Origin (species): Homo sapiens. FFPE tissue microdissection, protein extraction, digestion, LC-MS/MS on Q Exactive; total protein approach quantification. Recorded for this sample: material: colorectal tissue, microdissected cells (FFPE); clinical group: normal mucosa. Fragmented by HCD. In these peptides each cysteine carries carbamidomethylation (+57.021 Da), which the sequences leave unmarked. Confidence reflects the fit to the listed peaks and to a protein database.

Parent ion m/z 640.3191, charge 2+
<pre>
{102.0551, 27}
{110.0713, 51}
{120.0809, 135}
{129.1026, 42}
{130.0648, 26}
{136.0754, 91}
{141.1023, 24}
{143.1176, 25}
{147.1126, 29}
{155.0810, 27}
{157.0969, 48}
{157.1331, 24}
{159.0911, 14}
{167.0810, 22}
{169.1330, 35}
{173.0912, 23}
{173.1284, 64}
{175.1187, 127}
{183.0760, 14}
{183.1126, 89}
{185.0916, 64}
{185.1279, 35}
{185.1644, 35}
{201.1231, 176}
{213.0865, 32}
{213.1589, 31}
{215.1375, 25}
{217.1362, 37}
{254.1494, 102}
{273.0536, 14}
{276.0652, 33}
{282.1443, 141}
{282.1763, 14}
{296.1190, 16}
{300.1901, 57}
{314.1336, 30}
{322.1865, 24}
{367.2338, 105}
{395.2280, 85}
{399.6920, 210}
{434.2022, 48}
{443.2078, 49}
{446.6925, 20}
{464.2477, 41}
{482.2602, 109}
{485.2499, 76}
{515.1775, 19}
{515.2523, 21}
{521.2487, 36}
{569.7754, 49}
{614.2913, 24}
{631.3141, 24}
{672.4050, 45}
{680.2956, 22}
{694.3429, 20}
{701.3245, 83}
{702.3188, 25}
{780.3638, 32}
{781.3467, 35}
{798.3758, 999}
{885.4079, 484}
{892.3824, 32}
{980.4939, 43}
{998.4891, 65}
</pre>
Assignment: [Gln->pyro-Glu]-QAVLSPSEYFR
Reliability: confident
PTMs: cyclisation to pyroglutamate on the N-terminus; Explained intensity: 82%; Backbone bonds with an ion: 9 of 10; Protein match: IgGFc-binding protein (FCGBP, Q9Y6R7); Observed mass: 1278.624 Da
Matched peaks: 175.1187 y1, 322.1865 y2, 485.2499 y3, 614.2913 y4, 701.3245 y5, 798.3758 y6, 399.6920 y6 2+, 885.4079 y7, 443.2078 y7 2+, 998.4891 y8, 183.0760 b2, 282.1443 b3, 395.2280 b4, 482.2602 b5, 780.3638 y6-H2O, 781.3467 y6-NH3, 434.2022 y7-H2O 2+, 464.2477 b5-H2O, 155.0810 a2, 254.1494 a3, 367.2338 a4, 631.3141 precursor-H2O 2+, 157.0969 internal SP-CO, 167.0810 internal SP-H2O, 173.1284 internal LS-CO, 183.1126 internal LS-H2O, 185.0916 internal SP, 185.1644 internal VL-CO, 201.1231 internal LS, 213.1589 internal VL, 300.1901 internal VLS, 314.1336 internal PSE, 102.0551 imm(E), 120.0809 imm(F), 136.0754 imm(Y)